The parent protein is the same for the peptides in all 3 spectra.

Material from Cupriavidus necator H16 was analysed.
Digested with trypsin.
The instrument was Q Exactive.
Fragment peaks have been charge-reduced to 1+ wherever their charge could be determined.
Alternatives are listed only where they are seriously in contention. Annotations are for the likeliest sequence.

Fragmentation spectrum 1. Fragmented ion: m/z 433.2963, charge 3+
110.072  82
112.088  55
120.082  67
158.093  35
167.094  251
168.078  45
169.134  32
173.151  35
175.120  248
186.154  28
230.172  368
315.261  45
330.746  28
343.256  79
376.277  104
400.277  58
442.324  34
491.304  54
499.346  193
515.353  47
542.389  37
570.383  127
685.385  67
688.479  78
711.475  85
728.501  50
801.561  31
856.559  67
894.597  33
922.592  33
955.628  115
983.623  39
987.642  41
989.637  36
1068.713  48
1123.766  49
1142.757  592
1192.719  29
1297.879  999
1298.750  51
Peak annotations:
- Imm-R-NH3, 112.09
- y1-NH3, 158.09
- y1, 175.12
- intact tag, 230.17
- a1, 315.26
- b1, 343.26
- b2, 442.32
- b3, 499.35
- y2-NH3, 515.35
- a4, 542.39
- b4, 570.38
- y4-NH3, 711.48
- y4, 728.50
- y6, 856.56
- y7, 955.63
- b7, 1123.77
- prec, 1297.88
Peptide candidates:
* [+229.1629]-LVGAPVK[+229.1629]R	confident

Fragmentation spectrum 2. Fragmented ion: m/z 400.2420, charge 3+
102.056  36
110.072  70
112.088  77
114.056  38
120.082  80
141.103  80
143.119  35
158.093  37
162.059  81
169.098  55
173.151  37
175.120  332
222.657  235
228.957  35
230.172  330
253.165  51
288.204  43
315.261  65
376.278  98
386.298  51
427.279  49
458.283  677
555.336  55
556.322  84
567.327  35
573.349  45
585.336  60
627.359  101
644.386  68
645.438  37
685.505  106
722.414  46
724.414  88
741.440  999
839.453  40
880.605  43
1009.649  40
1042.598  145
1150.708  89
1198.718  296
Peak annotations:
- Imm-E, 102.06
- Imm-R-NH3, 112.09
- internal PA-CO, 141.10
- y1-NH3, 158.09
- internal PA, 169.10
- y1, 175.12
- y3++, 222.66
- intact tag, 230.17
- a1, 315.26
- y3-NH3, 427.28
- b2, 458.28
- b3, 555.34
- y4-NH3, 556.32
- internal PAELR, 567.33
- y4, 573.35
- y5-NH3, 627.36
- y5, 644.39
- y6-NH3, 724.41
- y6, 741.44
- prec, 1198.72
Peptide candidates:
* [+229.1629]-IDPAELRR	confident

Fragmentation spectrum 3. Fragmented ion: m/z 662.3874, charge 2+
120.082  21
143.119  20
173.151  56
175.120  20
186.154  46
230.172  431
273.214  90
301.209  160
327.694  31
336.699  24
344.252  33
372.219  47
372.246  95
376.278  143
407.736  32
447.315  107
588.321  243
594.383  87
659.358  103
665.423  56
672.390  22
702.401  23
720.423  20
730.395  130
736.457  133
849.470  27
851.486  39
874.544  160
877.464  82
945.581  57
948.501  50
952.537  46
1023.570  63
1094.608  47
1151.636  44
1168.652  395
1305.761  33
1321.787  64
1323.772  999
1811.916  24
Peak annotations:
- Imm-F, 120.08
- intact tag, 230.17
- a1, 273.21
- b1, 301.21
- a2, 344.25
- b2, 372.25
- y1, 376.28
- y2, 447.32
- b4, 588.32
- y3, 594.38
- b5, 659.36
- y4, 665.42
- a6, 702.40
- b6, 730.40
- y5, 736.46
- a7, 849.47
- y6, 851.49
- b7, 877.46
- b8, 948.50
- y7, 952.54
- y8, 1023.57
- prec, 1323.77
Peptide candidates:
* [+229.1629]-AATDAAFAK[+229.1629]	confident

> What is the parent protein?
Aerobic-type carbon monoxide dehydrogenase homolog, large subunit (coxL1, Q0KEI3).

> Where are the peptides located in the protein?
LVGAPVKR (9-16), AATDAAFAK (177-185), IDPAELRR (398-405).

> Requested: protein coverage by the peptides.
Coverage 3% (25/791 residues).